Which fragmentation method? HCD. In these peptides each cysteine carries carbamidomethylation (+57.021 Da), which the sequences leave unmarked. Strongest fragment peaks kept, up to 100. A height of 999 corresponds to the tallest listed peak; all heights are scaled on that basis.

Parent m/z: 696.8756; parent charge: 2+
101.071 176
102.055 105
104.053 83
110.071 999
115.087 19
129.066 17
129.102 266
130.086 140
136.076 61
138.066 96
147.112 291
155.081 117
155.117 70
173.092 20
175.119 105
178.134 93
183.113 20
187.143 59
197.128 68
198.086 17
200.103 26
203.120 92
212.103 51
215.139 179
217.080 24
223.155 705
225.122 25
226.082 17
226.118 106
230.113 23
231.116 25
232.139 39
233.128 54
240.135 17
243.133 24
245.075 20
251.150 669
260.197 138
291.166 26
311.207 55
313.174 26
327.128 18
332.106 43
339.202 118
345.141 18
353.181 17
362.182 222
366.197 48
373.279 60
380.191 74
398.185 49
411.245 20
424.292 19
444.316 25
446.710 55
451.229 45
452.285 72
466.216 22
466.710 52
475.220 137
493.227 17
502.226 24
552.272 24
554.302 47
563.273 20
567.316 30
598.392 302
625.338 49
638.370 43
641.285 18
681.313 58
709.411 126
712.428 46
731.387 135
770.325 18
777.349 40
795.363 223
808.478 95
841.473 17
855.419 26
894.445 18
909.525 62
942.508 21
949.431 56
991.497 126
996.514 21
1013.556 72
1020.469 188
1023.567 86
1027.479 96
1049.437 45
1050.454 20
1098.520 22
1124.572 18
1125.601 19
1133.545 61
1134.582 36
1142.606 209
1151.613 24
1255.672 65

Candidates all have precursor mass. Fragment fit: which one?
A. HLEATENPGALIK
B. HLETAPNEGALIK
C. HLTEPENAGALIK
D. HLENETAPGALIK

Best fit: A
Ion matches (b and y): 23 for A, 16 for B, 12 for C and 17 for D.

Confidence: 99%
Interpreted peaks:
int. GA-28	101.071
imm. E	102.055
imm. H	110.071
int. GA	129.066
y1-18	129.102
y1-17	130.086
y1	147.112
int. PG	155.081
int. AT	173.092
int. NP	212.103
int. LE-28	215.139
a2	223.155
int. LE-18	225.122
int. PGA	226.118
int. LE	243.133
b2	251.150
y2	260.197
int. TEN-18	327.128
int. PGAL	339.202
int. TEN	345.141
b3-18	362.182
y3	373.279
b3	380.191
b7(2+)	398.185
y4	444.316
b8(2+)	446.710
b4	451.229
int. PGALI	452.285
b9-18(2+)	466.216
b9-17(2+)	466.710
b9(2+)	475.220
b10-17(2+)	502.226
b5	552.272
y6	598.392
b6	681.313
y7	712.428
b7-18	777.349
b7	795.363
y8	841.473
y9	942.508
b9	949.431
y10	1013.556
b10	1020.469
y11-18	1124.572
b11	1133.545
y11	1142.606
y12	1255.672